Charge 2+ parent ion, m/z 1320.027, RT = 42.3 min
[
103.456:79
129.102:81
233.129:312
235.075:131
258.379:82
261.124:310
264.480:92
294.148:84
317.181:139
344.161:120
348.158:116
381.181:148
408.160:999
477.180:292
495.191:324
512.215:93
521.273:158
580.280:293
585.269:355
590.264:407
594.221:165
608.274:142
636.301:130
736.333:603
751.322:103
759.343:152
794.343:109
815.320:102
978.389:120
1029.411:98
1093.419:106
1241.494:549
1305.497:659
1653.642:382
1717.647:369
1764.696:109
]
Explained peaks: y2+ = 294.148; y3+ = 381.181; y5+ = 585.269; y7+ = 815.320; y8+ = 978.389; y9+ = 1093.419; y11+ = 1305.497; y15+ = 1717.647; b5+ = 594.221; b7+ = 794.343; y1-H2O+ = 129.102; y3-CH4SO+ = 317.181; y5-CH4SO+ = 521.273; y6-CH4SO+ = 636.301; y7-CH4SO+ = 751.322; y9-CH4SO+ = 1029.411; y11-CH4SO+ = 1241.494; internal M(ox)SI = 348.158; internal PYM(ox) = 408.160; internal PYM(ox)S = 495.191; internal PYM(ox)SI = 608.274; internal PYM(ox)SIQ = 736.333
Top candidate: GEPYM(ox)SIQPAEDPDDYDDGFSM(ox)K
Probability correct: 0.90
Molecular formula: C112H159N25O45S2
Monoisotopic mass: 2638.0363 Da
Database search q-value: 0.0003
Order not shown by the fragments: G1-M5, S6-I7, P9-D12, P13-D14, G19-F20, M22-K23

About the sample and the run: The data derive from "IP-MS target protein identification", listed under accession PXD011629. Sample details: material: SDS-PAGE gel band of immunoprecipitate; treatment: immunoprecipitation with monoclonal antibody; extract: antibody pull-down, in-gel digest. The digesting enzyme was trypsin. Method used for fragmentation: HCD.